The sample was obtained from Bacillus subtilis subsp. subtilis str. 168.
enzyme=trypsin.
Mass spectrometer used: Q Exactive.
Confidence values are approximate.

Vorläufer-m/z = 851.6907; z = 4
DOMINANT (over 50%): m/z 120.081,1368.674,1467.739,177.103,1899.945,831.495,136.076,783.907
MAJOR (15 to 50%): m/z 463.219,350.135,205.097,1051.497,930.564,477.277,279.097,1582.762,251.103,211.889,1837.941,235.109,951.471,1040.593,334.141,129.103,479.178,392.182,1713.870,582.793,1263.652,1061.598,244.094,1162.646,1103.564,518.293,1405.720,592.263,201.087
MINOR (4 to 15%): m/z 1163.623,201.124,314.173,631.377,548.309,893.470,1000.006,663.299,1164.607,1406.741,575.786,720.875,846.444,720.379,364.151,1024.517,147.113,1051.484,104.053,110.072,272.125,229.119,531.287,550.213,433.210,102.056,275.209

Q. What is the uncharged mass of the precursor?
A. 3402.734 Da, calculated as (m/z − 1.00728) × 4.

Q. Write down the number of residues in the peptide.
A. The peptide has 31 residues.

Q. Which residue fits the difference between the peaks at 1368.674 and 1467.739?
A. Here the gap is 99.065, a match for valine (V) with its residue mass of 99.068.

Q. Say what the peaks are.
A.
m/z 102.056: immonium E
m/z 104.053: immonium M
m/z 110.072: immonium H
m/z 120.081: immonium F
m/z 129.103: y1-H2O
m/z 136.076: immonium Y
m/z 147.113: y1
m/z 177.103: a2
m/z 201.124: internal-SL
m/z 205.097: b2
m/z 244.094: internal-NE
m/z 251.103: internal-YD-CO
m/z 275.209: y2
m/z 279.097: internal-YD
m/z 314.173: internal-DVV
m/z 334.141: internal-FAD
m/z 433.210: internal-VFAD
m/z 518.293: y4
m/z 631.377: y5
m/z 783.907: b15 2+
m/z 831.495: y7
m/z 930.564: y8
m/z 1000.006: b19 2+
m/z 1061.598: y9
m/z 1162.646: y10
m/z 1368.674: b13
m/z 1405.720: y12
m/z 1467.739: b14
m/z 1713.870: b16
m/z 1837.941: y16
m/z 1899.945: b18

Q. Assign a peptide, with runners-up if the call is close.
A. GFIGALLHHSGYDVVFADVNETMVSLLNEKK - 99%

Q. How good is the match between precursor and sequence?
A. From the calculated m/z, 851.6893, an error of +1.6 ppm follows.

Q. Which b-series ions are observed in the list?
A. b2, b13, b14, b15, b16, b18 and b19.

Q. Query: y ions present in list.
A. y1, y2, y4, y5, y7, y8, y9, y10, y12 and y16.

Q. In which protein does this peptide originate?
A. Mannitol-1-phosphate 5-dehydrogenase (mtlD, P42957), residues 14 to 44.